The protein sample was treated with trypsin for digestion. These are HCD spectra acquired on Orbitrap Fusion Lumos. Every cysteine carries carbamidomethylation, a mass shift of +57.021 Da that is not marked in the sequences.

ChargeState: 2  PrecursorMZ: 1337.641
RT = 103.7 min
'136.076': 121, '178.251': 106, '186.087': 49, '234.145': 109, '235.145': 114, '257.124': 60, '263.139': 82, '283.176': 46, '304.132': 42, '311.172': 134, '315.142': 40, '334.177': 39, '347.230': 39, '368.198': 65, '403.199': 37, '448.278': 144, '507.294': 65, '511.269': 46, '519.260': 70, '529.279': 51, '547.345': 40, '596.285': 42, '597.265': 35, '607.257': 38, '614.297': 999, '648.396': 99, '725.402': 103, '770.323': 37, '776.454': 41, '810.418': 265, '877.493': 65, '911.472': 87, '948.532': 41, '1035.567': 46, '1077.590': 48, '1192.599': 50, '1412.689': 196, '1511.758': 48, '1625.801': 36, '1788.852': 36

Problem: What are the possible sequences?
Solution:
  YVANAFGYYNVGYDEATQTVTISK, probability 0.99

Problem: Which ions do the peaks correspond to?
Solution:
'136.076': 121 [Imm-Y], '178.251': 106 [?], '186.087': 49 [?], '234.145': 109 [y2+], '235.145': 114 [a2+], '257.124': 60 [int ANA], '263.139': 82 [b2+], '283.176': 46 [?], '304.132': 42 [?], '311.172': 134 [?], '315.142': 40 [?], '334.177': 39 [b3+], '347.230': 39 [y3+], '368.198': 65 [?], '403.199': 37 [?], '448.278': 144 [y4+], '507.294': 65 [?], '511.269': 46 [?], '519.260': 70 [b5+], '529.279': 51 [?], '547.345': 40 [y5+], '596.285': 42 [?], '597.265': 35 [?], '607.257': 38 [?], '614.297': 999 [?], '648.396': 99 [y6+], '725.402': 103 [?], '770.323': 37 [?], '776.454': 41 [y7+], '810.418': 265 [?], '877.493': 65 [y8+], '911.472': 87 [?], '948.532': 41 [y9+], '1035.567': 46 [?], '1077.590': 48 [y10+], '1192.599': 50 [y11+], '1412.689': 196 [y13+], '1511.758': 48 [y14+], '1625.801': 36 [y15+], '1788.852': 36 [y16+]